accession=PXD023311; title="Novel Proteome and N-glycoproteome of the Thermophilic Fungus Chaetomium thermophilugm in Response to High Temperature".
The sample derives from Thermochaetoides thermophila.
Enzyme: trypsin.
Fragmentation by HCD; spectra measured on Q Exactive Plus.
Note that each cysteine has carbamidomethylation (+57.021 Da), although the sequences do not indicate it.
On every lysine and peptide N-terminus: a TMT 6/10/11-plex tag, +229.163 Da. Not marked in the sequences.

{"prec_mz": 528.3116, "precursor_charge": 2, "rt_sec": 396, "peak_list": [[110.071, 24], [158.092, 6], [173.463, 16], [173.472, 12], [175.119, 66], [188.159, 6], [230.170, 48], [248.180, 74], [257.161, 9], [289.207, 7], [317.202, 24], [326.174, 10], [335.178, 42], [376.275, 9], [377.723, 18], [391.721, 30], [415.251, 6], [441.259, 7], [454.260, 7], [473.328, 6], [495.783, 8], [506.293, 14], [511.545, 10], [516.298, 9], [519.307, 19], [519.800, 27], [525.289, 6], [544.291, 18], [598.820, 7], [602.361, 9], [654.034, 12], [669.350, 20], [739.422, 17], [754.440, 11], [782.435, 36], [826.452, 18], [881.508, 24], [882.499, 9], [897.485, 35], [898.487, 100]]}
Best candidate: SHTNLVR
Confidence: 95%
Could also be: none
PTMs: only the fixed ones | Formula: C42[13C]4H79N14[15N]O13 | Calculated mass: 1054.6086 Da | Share of listed intensity explained: 53% | Backbone bonds with an ion: 5 of 6 | Taxon: Chaetomium thermophilum | Order not shown by the fragments: T3-N4
Explained peaks: 175.119 y1 +R; 602.361 y5; 739.422 y6 +H; 317.202 b1 +S; 454.260 b2 +H; 669.350 b4 +TN; 335.178 b4^2; 782.435 b5 +L; 391.721 b5^2; 881.508 b6 +V; 441.259 b6^2; 158.092 y1-NH3; 257.161 y2-NH3; 326.174 b4-H2O^2; 289.207 a1; 754.440 a5; 519.307 p-H2O^2; 519.800 p-NH3^2; 110.071 immonium H; 230.170 whole tag